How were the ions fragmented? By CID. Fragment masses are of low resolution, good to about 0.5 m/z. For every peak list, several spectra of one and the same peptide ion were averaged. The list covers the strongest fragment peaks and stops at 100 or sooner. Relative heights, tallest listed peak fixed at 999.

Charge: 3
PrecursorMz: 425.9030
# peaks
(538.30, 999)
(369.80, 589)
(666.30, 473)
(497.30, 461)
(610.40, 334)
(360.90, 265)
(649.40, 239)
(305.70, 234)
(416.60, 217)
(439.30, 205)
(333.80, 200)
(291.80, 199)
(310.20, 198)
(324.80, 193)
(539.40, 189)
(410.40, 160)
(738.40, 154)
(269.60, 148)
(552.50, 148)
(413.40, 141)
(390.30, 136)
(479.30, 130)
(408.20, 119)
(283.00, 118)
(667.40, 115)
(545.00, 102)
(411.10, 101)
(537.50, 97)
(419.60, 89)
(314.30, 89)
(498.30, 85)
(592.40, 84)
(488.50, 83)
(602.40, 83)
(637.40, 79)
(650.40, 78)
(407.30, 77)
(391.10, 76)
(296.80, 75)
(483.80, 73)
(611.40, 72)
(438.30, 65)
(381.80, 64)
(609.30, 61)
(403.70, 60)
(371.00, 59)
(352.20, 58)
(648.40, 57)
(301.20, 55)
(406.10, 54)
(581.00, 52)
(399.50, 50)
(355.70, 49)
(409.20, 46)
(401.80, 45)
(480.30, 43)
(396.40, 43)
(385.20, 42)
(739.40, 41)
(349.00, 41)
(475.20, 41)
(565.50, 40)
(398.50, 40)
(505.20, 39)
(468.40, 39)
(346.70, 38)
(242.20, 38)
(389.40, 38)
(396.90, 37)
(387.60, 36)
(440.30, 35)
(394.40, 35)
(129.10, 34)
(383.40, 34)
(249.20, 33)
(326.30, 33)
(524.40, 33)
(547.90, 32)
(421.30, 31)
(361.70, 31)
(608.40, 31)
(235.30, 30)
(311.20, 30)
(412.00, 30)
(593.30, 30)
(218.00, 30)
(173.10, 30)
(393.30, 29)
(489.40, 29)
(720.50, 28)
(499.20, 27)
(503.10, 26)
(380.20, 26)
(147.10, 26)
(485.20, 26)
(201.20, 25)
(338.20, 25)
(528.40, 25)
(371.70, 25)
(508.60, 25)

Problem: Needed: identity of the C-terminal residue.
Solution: That is lysine (K).

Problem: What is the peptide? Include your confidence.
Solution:
#1 DGKPVLQVEYK	99%

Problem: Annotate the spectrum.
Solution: 147.10 -> y1+, 173.10 -> b2+, 301.20 -> b3+, 305.70 -> b6++, 310.20 -> y2+, 324.80 -> y5-H2O++, 333.80 -> y5++, 360.90 -> b7-H2O++, 369.80 -> b7++, 390.30 -> y6++, 410.40 -> b8-H2O++, 439.30 -> y3+, 440.30 -> y3+ isotope, 479.30 -> b5-H2O+ or y8-H2O++, 488.50 -> y8++, 497.30 -> b5+, 498.30 -> b5+ isotope, 538.30 -> y4+, 539.40 -> y4+ isotope, 552.50 -> y9++, 592.40 -> b6-H2O+, 593.30 -> b6-H2O+ isotope, 610.40 -> b6+, 611.40 -> b6+ isotope, 666.30 -> y5+, 667.40 -> y5+ isotope, 738.40 -> b7+, 739.40 -> b7+ isotope

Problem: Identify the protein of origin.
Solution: Probable heat shock protein ssa2 (ssa2, O59855), residues 96 to 106.

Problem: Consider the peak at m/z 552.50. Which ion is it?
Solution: The ion y9++ gives the peak at m/z 552.50; it corresponds to the last 9 residues (KPVLQVEYK), charge 2+.